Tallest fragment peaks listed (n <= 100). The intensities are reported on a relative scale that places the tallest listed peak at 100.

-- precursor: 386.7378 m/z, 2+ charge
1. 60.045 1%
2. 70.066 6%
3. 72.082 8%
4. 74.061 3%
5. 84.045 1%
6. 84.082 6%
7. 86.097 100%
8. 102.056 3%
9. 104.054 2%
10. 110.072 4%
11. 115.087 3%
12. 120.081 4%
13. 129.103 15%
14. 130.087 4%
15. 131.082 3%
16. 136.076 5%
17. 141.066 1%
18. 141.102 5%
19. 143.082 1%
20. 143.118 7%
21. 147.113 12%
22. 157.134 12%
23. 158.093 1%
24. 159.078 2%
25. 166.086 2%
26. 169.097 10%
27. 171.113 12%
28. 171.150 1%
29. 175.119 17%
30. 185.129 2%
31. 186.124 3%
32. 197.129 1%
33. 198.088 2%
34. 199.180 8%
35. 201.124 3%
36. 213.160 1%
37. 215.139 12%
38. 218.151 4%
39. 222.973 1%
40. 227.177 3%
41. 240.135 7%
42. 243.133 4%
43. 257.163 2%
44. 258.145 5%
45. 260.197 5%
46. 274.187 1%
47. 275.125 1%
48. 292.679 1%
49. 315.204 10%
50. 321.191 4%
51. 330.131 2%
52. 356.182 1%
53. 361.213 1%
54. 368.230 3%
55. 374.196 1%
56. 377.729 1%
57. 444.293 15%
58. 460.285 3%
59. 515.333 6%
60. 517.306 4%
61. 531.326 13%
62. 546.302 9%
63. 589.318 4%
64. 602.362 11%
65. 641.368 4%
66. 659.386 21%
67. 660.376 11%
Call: LGSAGIVR (0.99)
Calculated monoisotopic mass: 771.4603 Da; Mass error: +1.0 ppm; Bond coverage: 6 of 7; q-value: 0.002; Protein match: T-complex protein 1 subunit epsilon (SMACR_06155, A0A8S8ZFU0); Species: Sordaria macrospora
Explained peaks: 60.045 is imm(S), 72.082 is imm(V), 86.097 is imm(L/I), 131.082 is internal SA-CO, 141.066 is internal SA-H2O, 143.118 is a2, 158.093 is y1-NH3, 159.078 is internal SA, 171.113 is b2, 175.119 is y1, 213.160 is internal IV, 240.135 is b3-H2O, 257.163 is y2-NH3, 258.145 is b3, 274.187 is y2, 292.679 is y6-H2O²⁺, 321.191 is y7-H2O²⁺, 377.729 is precursor-H2O²⁺, 444.293 is y4, 515.333 is y5, 602.362 is y6, 641.368 is y7-H2O, 659.386 is y7

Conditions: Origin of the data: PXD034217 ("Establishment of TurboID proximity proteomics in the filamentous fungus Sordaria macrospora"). The analysed material came from Sordaria macrospora. The sample: material: mycelium; medium: Sordaria Westergaard's medium with 50 nM biotin and 40 mg/L arginine; time: 4 days growth; treatment: biotin boost 10 µM, 30 min; extract: biotin affinity purification (Strep-Tactin). Digestion protease: trypsin. Tandem mass spectra were obtained on Q Exactive HF. The software merged each recognised isotope cluster into one peak at charge 1.